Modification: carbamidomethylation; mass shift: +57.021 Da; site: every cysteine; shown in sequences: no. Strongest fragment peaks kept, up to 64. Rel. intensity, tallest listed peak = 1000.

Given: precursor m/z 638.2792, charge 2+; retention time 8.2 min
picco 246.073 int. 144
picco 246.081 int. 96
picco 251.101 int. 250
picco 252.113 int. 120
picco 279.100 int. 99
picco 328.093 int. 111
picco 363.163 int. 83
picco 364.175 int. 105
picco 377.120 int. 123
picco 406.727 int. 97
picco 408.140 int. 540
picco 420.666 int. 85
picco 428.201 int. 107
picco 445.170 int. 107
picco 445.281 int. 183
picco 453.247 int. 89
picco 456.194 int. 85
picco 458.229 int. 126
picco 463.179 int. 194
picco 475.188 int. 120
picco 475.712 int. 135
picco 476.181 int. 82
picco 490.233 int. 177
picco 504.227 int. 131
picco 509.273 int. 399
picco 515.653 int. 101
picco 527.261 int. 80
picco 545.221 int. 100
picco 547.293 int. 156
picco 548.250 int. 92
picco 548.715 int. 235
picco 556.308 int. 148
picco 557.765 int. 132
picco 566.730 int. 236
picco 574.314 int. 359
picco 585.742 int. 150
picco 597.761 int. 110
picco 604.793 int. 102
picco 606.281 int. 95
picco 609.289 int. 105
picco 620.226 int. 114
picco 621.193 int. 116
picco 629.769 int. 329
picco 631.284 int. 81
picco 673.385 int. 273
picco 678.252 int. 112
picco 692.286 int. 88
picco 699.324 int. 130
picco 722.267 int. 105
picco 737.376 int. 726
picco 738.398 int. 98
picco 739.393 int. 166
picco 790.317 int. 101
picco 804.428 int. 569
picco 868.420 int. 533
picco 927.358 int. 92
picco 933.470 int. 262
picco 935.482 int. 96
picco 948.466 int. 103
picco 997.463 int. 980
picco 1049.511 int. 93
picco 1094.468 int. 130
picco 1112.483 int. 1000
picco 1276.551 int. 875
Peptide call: YDEMVESM(ox)KK
Reliability: 99%
Mods: oxidation on M8 | Formula: C53H86N12O20S2 | Calculated monoisotopic mass: 1274.5523 Da | Precursor error: -6.6 ppm | Intensity explained: 52% | Cleavages seen: 5 of 9 | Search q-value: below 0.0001 | From protein: 14-3-3 protein epsilon (YWHAE, P62261) | Residues: 20-29 | Taxon: Bos taurus | Residues whose order the peaks leave open: V5-E6, S7-K10
Fragment ions: a2 (251.101), b2 (279.100), b3 (408.140), y8-H2O(2+) (490.233), y4 (509.273), y5-CH4SO (574.314), parent-CH4SO(2+) (606.281), b5-H2O (620.226), parent-NH3(2+) (629.769), y6-CH4SO (673.385), y6 (737.376), y7-CH4SO (804.428), y7 (868.420), y8-CH4SO (933.470), y8 (997.463), y9-H2O (1094.468), y9 (1112.483)

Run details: The sample derives from Bos taurus. Recorded for this sample: strain: Holstein (donor dams); material: pooled embryos; setting: developed in vivo; time: 8-12 cell stage. enzyme=trypsin. Mass spectrometer: timsTOF Pro.